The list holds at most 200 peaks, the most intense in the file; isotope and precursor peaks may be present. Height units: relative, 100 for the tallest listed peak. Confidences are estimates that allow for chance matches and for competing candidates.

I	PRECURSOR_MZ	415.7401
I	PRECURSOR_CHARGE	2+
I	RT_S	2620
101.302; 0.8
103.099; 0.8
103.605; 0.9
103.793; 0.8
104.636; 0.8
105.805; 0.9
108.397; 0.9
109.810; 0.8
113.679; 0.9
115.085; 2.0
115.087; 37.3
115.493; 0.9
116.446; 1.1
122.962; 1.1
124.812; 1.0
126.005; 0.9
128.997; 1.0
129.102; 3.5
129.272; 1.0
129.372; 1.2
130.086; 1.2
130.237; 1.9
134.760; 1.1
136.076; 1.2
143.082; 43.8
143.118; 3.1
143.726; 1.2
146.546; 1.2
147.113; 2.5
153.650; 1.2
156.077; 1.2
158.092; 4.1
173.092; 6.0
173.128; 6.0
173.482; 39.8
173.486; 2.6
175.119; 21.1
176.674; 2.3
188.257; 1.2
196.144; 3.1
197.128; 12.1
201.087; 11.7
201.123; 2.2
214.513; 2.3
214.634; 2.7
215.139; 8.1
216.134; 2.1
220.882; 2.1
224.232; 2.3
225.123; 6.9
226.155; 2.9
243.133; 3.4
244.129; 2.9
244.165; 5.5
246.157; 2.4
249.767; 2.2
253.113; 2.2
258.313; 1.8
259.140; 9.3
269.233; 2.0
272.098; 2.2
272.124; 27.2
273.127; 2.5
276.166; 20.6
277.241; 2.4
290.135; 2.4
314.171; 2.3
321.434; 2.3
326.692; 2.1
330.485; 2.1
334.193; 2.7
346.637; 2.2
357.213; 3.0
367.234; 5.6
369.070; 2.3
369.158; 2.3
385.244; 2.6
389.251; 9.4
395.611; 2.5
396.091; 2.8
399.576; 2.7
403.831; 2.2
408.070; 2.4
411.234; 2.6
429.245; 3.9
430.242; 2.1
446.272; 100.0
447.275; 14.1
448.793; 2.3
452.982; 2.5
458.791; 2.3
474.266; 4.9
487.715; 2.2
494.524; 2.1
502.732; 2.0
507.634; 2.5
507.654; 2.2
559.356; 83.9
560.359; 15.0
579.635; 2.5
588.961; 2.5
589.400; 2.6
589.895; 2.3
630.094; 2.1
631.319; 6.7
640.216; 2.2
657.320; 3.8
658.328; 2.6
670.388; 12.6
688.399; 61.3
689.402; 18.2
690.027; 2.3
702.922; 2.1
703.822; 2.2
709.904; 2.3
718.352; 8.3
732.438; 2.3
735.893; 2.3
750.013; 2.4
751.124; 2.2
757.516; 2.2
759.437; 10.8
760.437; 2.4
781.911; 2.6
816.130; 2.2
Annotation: y1 (175.119), y2 (276.166), y3 (389.251), y4 (446.272), y5 (559.356), y6 (688.399), y7 (759.437), b2 (143.082), b3 (272.124), y1-NH3 (158.092), y2-NH3 (259.140), y4-NH3 (429.245), y4-H2O²⁺ (214.634), y6-H2O (670.388), a2 (115.087), a3 (244.129), internal AE-CO (173.092), internal LT-H2O (197.128), internal AE (201.087), internal LT (215.139), internal EL-H2O (225.123), internal EL (243.133), internal AEL (314.171), internal LGLT (385.244), b3 13C (273.127), y4 13C (447.275), y5 13C (560.359), y6 13C (689.402), y7 13C (760.437)
Best match: AAELGLTR
Confidence in the match: secure, 99%
Backbone bonds with an ion: 7 of 7
Observed mass: 829.466 Da

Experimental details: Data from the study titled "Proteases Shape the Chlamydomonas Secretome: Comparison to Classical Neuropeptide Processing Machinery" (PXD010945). The analysed material came from Chlamydomonas reinhardtii. Experimental condition: material: soluble secretome of mating gametes; extract: SDS-PAGE gel slice, tryptic digest. The proteins had been digested by trypsin. MS/MS on Orbitrap Fusion, fragmentation by HCD.